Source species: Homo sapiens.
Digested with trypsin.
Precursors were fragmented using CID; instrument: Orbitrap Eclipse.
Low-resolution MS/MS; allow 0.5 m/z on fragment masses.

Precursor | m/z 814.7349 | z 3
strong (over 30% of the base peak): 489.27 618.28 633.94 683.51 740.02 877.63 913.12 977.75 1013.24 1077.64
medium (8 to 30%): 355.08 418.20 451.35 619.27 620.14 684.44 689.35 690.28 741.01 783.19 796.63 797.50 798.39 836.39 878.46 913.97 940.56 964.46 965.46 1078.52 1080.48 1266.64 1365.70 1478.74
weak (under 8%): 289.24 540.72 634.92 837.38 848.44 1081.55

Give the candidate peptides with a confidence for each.
[TMTpro]-QSSAESDAWVLQFAEAENR
P(correct): 99%
Also possible: none

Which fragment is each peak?
683.51 [b(10)^2]; 877.63 [b(13)^2]; 913.12 [b(14)^2]; 740.02 [b(11)^2]; 977.75 [b(15)^2]; 633.94 [b(9)^2]; 1077.64 [b(17)^2 or y(9)]; 618.28 [y(5)]; 489.27 [y(4)]; 1013.24 [b(16)^2]; 836.39 [y(7)]; 689.35 [y(6)]; 1080.48 [b(8)]; 964.46 [y(8)]; 1365.70 [b(10)]; 418.20 [y(3)]; 965.46 [y(8) iso1]; 1266.64 [b(9)]; 1478.74 [b(11)]; 619.27 [y(5) iso1]; 690.28 [y(6) iso1]; 1081.55 [b(8) iso1]; 289.24 [y(2)]; 837.38 [y(7) iso1]; 540.72 [b(8)^2]

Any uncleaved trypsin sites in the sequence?
No, none.

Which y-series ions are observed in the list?
y2, y3, y4, y5, y6, y7 and y8.